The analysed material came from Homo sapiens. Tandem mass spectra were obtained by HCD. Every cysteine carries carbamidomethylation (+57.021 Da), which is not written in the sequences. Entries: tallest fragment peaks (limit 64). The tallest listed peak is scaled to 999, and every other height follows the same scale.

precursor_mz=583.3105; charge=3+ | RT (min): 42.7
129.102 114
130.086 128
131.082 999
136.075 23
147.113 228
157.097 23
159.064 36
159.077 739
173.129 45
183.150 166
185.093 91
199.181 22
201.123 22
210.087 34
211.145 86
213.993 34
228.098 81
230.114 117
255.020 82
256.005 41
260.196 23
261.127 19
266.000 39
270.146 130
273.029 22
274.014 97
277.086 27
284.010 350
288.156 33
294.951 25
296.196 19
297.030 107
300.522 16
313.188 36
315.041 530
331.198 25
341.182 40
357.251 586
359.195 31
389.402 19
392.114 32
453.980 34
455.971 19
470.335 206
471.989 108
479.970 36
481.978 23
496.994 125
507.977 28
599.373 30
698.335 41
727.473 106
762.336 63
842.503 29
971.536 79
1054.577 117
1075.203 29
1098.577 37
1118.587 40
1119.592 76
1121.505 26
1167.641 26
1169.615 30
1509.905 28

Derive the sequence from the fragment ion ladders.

From precursor m/z 583.3105 and charge 3+, the neutral mass comes to 1746.910 Da.

y ladder, starting at 19.018 for water plus a proton, read from the C-terminus:
y1 147.113: +128.095 = K
y2 260.196: +113.083 = L/I
y3 357.251: +97.055 = P
y4 470.335: +113.084 = L/I
y5 599.373: +129.038 = E
y6 727.473: +128.100 = K
y7 842.503: +115.030 = D
y8 971.536: +129.033 = E
y9 1118.587: +147.051 = M(+15.99)
Step from the last y ion to MH+: 629.33 = a gap, not read here

b series (read from the N-terminus; start 1.007, a proton):
b2 159.077: +158.070 = possibly A + S, or G + T
b3 230.114: +71.037 = A

b 230.114 plus y 1118.587 differs from the neutral mass plus two protons by 400.22 = a gap, not read here

That gives [158.070 Da]A[400.22 Da]M[Oxidation]EDKELPLK; these steps do not settle the rest. L is written for L/I.

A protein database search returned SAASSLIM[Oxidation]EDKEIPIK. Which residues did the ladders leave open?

158.070 = SA (calculated 158.069)
400.22 = SSLI (calculated 400.232)
Whole peptide: calculated 1746.907 Da, measured 1746.910.

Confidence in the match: almost certain
Assigned peaks: 147.113 y1+, 260.196 y2+, 357.251 y3+, 470.335 y4+, 599.373 y5+, 727.473 y6+, 842.503 y7+, 971.536 y8+, 1118.587 y9+, 159.077 b2+, 230.114 b3+, 129.102 y1-H2O+, 130.086 y1-NH3+, 1054.577 y9-CH4SO+, 131.082 a2+, 173.129 int(SL-CO), 183.150 int(IP-CO), 201.123 int(SL), 211.145 int(IP), 261.127 int(IM[Oxidation]), 270.146 int(SSL-H2O), 277.086 int(M[Oxidation]E), 288.156 int(SSL), 359.195 int(ASSL), 392.114 int(M[Oxidation]ED)